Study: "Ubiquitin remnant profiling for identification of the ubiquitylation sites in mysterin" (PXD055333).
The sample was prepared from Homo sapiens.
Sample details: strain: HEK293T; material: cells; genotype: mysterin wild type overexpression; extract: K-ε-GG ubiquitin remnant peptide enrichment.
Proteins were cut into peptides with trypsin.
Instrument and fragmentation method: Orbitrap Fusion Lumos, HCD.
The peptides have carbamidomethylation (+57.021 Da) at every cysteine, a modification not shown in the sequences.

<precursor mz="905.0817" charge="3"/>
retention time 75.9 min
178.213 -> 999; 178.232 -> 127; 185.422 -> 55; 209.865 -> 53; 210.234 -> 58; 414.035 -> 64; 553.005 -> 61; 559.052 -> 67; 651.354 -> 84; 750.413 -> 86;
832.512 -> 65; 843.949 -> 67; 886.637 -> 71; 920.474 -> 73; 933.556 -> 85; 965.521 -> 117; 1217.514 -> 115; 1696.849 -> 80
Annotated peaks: y4 at 651.354 | y5 +V at 750.413 | y7 +NT at 965.521 | b11 at 1217.514
Proposed peptide: GSEHLNSYEAEWDMVNTVSFK[GG]R
Confidence: low
Measured neutral mass: 2712.223 Da